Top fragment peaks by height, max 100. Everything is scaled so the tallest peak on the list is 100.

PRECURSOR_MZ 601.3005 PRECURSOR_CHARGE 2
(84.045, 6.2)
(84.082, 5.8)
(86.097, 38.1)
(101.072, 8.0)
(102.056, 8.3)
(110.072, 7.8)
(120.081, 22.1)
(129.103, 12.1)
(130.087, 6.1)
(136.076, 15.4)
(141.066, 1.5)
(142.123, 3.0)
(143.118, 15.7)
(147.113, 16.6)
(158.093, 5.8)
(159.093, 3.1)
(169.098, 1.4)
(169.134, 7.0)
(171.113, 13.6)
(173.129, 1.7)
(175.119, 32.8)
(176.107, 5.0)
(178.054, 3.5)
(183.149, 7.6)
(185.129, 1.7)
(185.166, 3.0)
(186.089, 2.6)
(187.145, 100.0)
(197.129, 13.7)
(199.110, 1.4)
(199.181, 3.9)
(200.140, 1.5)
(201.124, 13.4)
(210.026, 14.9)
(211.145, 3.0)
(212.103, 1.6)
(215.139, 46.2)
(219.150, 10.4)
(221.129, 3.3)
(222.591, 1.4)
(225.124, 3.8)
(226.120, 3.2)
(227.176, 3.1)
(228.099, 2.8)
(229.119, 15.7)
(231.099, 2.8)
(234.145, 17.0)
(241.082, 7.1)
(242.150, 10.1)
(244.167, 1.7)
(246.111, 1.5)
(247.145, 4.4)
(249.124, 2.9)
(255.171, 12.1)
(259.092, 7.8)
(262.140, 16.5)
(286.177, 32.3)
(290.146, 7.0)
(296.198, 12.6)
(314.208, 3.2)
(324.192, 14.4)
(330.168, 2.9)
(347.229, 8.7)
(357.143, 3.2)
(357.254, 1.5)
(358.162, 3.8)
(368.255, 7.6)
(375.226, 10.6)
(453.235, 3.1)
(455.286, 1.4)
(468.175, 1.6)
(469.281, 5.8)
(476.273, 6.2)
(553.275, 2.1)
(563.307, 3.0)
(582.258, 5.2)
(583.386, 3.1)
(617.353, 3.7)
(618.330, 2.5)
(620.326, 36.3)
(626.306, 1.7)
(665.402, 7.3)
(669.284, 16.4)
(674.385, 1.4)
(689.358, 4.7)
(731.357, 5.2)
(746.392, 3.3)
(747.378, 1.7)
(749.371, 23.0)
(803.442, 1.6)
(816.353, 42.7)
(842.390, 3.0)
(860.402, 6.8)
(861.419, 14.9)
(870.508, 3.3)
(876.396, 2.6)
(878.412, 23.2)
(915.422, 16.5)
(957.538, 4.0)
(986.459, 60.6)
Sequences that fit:
1. (-17.03)-QLVEEGSTLDK: 99%
PTMs: cyclisation to pyroglutamate on the N-terminus; Molecular formula: C51H84N12O21; Calculated monoisotopic mass: 1200.5874 Da; Mass error: -0.8 ppm; Backbone bonds with an ion: 9 of 10; Protein match: Ubiquitin carboxyl-terminal hydrolase (SMACR_00977, A0A8S8ZP99); Protein positions: 128-138; Organism: Sordaria macrospora
Ion assignments: 147.11 = y1, 262.14 = y2, 375.23 = y3, 476.27 = y4, 563.31 = y5, 620.33 = y6, 749.37 = y7, 878.41 = y8, 225.12 = b2, 324.19 = b3, 453.24 = b4, 129.10 = y1-H2O, 130.09 = y1-NH3, 731.36 = y7-H2O, 860.40 = y8-H2O, 84.05 = a1, 197.13 = a2, 296.20 = a3, 228.10 = int(GST-H2O), 246.11 = int(GST), 330.17 = int(TLD), 358.16 = int(VEE), 84.08 = immonium K-NH3, 86.10 = immonium L/I, 101.07 = immonium Q, 102.06 = immonium E

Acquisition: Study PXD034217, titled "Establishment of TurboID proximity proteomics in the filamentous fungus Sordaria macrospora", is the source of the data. The origin of the sample is Sordaria macrospora. Mycelium ground in liquid nitrogen, lysed, SDS-denatured; biotinylated proteins enriched on Strep-Tactin Sepharose, short SDS-PAGE, in-gel trypsin digest, C18 StageTips; nanoLC C18 50 cm, Q Exactive HF, HCD, label-free quantification (MaxQuant). Experimental condition: material: mycelium; medium: Sordaria Westergaard's medium with 50 nM biotin and 40 mg/L arginine; time: 4 days growth; treatment: biotin boost 10 µM, 30 min; extract: biotin affinity purification (Strep-Tactin). enzyme=trypsin. Measured on Q Exactive HF. Fragment m/z values are singly charged equivalents where a charge could be assigned, and as recorded otherwise.